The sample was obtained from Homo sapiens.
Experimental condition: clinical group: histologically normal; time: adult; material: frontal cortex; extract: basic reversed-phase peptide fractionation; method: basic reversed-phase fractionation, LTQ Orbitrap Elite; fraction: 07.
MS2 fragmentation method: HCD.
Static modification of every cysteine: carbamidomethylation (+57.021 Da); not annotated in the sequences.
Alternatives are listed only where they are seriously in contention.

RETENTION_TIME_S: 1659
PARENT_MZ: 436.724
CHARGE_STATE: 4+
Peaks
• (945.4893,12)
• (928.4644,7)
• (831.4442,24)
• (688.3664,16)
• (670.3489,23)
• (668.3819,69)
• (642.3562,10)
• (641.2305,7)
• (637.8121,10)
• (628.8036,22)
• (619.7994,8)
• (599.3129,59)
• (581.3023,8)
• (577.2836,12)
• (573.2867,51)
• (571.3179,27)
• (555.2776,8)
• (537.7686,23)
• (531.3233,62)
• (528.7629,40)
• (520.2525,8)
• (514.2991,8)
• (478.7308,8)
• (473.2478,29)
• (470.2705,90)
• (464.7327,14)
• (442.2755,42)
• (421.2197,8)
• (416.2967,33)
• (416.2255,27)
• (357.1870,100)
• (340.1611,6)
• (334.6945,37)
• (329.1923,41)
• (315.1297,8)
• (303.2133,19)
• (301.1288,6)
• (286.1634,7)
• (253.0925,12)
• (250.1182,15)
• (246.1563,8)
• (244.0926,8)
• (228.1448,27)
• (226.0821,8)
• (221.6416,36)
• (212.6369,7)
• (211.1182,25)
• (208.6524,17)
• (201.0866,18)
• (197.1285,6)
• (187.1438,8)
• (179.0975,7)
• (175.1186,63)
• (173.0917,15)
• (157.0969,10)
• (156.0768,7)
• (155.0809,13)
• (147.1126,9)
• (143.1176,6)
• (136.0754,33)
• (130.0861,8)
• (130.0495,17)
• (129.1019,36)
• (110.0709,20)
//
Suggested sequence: ARELEAENYHDIKR - almost certain
Mods: none
Calculated mass: 1742.8700 Da
Intensity explained: 81%
Bond coverage: 12 of 13
Organism: Homo sapiens
Precursor neutral mass: 1742.867 Da
Labelled peaks: 110.0709 [immonium H] | 136.0754 [immonium Y] | 173.0917 [int EA-CO] | 175.1186 [y(1)] | 179.0975 [b(3)^2] | 201.0866 [int EA] | 208.6524 [y(3)^2] | 211.1182 [b(2)-NH3] | 226.0821 [int EN-H2O] | 228.1448 [b(2)] | 244.0926 [int EN] | 253.0925 [int HD] | 301.1288 [int YH] | 303.2133 [y(2)] | 315.1297 [int AEN] | 329.1923 [a(3)] | 334.6945 [y(5)^2] | 340.1611 [b(3)-NH3] | 357.1870 [b(3)] | 416.2255 [y(6)^2] | 416.2967 [y(3)] | 442.2755 [a(4)] | 464.7327 [y(7)-NH3^2] | 470.2705 [b(4)] | 473.2478 [y(7)^2] | 514.2991 [y(4)-NH3] | 528.7629 [y(8)-H2O^2] | 531.3233 [y(4)] | 537.7686 [y(8)^2] | 571.3179 [a(5)] | 573.2867 [y(9)^2] | 581.3023 [b(5)-H2O] | 599.3129 [b(5)] | 628.8036 [y(10)-H2O^2] | 637.8121 [y(10)^2] | 642.3562 [a(6)] | 668.3819 [y(5)] | 670.3489 [b(6)] | 831.4442 [y(6)] | 928.4644 [y(7)-NH3] | 945.4893 [y(7)]